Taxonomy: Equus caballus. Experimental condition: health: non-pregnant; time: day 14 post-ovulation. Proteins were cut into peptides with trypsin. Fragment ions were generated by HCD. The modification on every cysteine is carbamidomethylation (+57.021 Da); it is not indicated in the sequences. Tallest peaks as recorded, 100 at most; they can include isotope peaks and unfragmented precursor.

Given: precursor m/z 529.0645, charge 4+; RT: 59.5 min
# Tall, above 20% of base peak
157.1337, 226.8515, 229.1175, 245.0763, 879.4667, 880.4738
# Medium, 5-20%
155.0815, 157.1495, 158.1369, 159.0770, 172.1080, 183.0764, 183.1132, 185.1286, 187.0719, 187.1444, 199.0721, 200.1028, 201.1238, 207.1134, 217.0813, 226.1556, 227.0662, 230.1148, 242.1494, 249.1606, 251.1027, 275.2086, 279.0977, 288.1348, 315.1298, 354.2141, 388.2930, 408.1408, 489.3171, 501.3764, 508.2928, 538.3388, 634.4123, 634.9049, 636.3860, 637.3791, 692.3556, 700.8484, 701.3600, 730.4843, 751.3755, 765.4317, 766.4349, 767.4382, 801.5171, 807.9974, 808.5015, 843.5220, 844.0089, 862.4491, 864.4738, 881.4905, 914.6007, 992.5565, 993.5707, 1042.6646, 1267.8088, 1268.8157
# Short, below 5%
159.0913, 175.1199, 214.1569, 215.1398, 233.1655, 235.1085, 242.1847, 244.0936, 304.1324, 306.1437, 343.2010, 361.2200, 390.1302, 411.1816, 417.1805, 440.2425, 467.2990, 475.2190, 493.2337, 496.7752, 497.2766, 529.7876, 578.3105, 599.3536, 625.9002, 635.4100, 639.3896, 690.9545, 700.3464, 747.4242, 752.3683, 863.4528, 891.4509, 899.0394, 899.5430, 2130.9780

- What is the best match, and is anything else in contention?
  LDAQASFLPKQLATQIIKK
Probability correct: 99%

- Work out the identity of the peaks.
    229.12 b2
  201.12 a2
  634.41 y11^2
  843.52 y15^2
  275.21 y2
  801.52 y7
  1268.82 y11+i
  914.60 y8
  388.29 y3
  808.50 y14^2+i
  730.48 y6
  1267.81 y11
  1042.66 y9
  808.00 y14^2
  501.38 y4
  690.95 y12^2
  899.04 y16-17^2
  625.90 y11-17^2
  899.54 y16-17^2+i
  411.18 b4-17

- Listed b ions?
  b2.

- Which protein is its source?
  Inter-alpha-trypsin inhibitor heavy chain H1 (ITIH1, A0A9L0S1S1), residues 204 to 222.

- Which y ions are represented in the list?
  y2, y3, y4, y6, y7, y8, y9, y11, y12, y14 and y15.